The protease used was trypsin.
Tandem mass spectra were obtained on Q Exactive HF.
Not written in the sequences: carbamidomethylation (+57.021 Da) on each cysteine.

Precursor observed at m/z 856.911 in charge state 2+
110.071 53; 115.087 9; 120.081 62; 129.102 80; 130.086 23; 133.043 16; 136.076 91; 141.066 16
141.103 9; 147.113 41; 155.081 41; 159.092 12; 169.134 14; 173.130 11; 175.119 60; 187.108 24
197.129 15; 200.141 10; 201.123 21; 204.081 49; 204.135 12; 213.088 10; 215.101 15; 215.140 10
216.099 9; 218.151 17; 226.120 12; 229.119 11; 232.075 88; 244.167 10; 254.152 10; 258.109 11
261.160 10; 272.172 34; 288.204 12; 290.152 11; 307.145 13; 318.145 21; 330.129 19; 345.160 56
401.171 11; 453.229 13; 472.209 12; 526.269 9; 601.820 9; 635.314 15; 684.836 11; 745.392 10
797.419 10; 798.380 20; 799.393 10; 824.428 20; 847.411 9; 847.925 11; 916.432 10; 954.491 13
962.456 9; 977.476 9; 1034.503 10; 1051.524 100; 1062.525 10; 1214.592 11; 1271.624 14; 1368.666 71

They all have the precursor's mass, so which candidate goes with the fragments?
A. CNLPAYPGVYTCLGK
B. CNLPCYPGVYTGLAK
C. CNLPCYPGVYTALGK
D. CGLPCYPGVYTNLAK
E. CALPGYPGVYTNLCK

E = CALPGYPGVYTNLCK. Number of matched b and y ions: 2 for A, 2 for B, 2 for C, 2 for D and 12 for E.

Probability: 99%
Peak labels:
ion	m/z
y1	147.113
y2	307.145
y5	635.314
y6	798.380
y9	1051.524
y9++	526.269
y10	1214.592
y11	1271.624
y12	1368.666
y12++	684.836
b2	232.075
b3	345.160
y1-H2O	129.102
y1-NH3	130.086
y9-NH3	1034.503
a1	133.043
a2	204.081
int. PG	155.081
int. TN	216.099
int. PGV	254.152
int. PGY	318.145
immonium Y	136.076